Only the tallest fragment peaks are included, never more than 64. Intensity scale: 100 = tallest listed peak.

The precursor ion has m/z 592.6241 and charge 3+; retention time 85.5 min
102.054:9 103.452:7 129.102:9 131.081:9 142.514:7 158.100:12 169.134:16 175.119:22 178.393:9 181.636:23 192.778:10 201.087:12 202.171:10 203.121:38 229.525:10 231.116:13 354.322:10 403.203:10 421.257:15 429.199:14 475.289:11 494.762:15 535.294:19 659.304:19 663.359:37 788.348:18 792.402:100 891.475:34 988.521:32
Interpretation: MVAELDEPVEQNFVR
Confidence: secure
Mods: none; Chemical formula: C77H122N20O26S; Precursor error: -3.1 ppm; Intensity explained: 72%; Cleavages seen: 9 of 14; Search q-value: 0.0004; Order not shown by the fragments: M1-V2, A3-D6, F13-V14
Ion assignments: 792.402 [y6], 203.121 [a2], 663.359 [y5], 891.475 [y7], 988.521 [y8], 175.119 [y1], 535.294 [y4], 659.304 [b6], 788.348 [b7], 421.257 [y3], 494.762 [y8++], 429.199 [internal AELD], 231.116 [b2], 201.087 [internal AE], 102.054 [E immonium]

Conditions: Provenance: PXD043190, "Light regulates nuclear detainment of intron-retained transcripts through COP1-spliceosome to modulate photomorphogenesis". Organism(s): Arabidopsis thaliana. Recorded for this sample: genotype: DCS2 overexpression (YFP tag); treatment: immunoprecipitation bait DCS2 (YFP tag). Digestion enzyme: trypsin. Run on Orbitrap Fusion, fragmented with HCD.